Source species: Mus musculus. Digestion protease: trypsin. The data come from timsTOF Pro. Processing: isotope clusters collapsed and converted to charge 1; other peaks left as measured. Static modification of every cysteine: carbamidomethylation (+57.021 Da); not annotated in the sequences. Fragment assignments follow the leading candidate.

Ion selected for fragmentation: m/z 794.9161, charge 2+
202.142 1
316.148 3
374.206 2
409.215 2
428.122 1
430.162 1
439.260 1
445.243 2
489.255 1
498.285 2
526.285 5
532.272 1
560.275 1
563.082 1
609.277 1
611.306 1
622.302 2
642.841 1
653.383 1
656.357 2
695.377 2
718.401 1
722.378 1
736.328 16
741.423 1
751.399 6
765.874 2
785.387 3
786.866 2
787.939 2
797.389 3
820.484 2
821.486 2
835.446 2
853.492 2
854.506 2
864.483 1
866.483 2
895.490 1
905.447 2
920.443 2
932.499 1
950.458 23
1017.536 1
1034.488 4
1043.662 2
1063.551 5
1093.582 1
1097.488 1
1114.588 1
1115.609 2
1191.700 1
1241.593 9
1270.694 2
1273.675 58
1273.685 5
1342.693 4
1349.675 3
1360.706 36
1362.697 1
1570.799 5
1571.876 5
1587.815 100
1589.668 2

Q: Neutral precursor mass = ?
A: Using (m/z − 1.00728) × 2, the mass is 1587.818 Da.

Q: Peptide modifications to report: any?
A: Yes, the peptide carries hydroxyisobutyrylation on K7.

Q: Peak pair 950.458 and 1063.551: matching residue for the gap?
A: That is a gap of 113.093, so it matches leucine or isoleucine (L/I) (residue mass 113.084).

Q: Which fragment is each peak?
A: {"316.148": "b3", "409.215": "y3", "526.285": "b5", "532.272": "y8++", "653.383": "int PLLK(+86.04)D", "736.328": "y6", "853.492": "b7", "950.458": "y7", "1063.551": "y8", "1273.675": "y10", "1342.693": "y11-H2O", "1360.706": "y11"}

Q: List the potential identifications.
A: DISPLLK(+86.04)DPDSFR (90%)

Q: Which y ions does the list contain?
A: y3, y6, y7, y8, y10 and y11.

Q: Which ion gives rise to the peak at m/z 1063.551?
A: m/z 1063.551: y8, the last 8 residues (LKDPDSFR), charge 1+.